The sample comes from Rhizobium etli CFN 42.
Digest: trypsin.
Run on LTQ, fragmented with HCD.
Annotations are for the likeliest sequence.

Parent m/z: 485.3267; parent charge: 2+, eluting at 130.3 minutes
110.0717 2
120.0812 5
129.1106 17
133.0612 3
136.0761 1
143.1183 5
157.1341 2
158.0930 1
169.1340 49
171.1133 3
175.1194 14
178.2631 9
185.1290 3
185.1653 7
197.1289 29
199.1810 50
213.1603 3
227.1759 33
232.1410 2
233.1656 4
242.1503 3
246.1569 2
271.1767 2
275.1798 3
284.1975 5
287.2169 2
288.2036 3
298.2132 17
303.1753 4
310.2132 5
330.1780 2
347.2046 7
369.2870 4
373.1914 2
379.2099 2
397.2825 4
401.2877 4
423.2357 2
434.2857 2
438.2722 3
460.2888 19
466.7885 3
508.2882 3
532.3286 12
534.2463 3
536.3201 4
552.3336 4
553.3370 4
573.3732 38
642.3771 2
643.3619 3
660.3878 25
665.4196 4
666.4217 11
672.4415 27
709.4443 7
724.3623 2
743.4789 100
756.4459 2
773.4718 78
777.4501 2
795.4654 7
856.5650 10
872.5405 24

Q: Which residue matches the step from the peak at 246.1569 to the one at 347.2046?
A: The gap is 101.0477, which matches threonine (T), residue mass 101.0477.

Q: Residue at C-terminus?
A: Arginine [R].

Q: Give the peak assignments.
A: 143.1183 is internal AV-CO, 157.1341 is internal LA-CO, 158.0930 is y1-NH3+, 171.1133 is internal AV, 175.1194 is y1+, 185.1290 is internal LA, 185.1653 is internal VL-CO, 199.1810 is a2+, 213.1603 is internal VL, 227.1759 is b2+, 246.1569 is y2+, 284.1975 is internal LAV, 298.2132 is b3+, 330.1780 is y3-NH3+, 347.2046 is y3+, 369.2870 is a4+, 397.2825 is b4+, 460.2888 is y4+, 573.3732 is y5+, 672.4415 is y6+, 743.4789 is y7+, 856.5650 is y8+

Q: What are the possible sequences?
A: {"LLAVLLTAR": "99%"}

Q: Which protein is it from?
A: Hypothetical conserved protein (RHE_CH03907, Q2K3D3), residues 228 to 236.

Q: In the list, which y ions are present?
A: y1, y2, y3, y4, y5, y6, y7 and y8.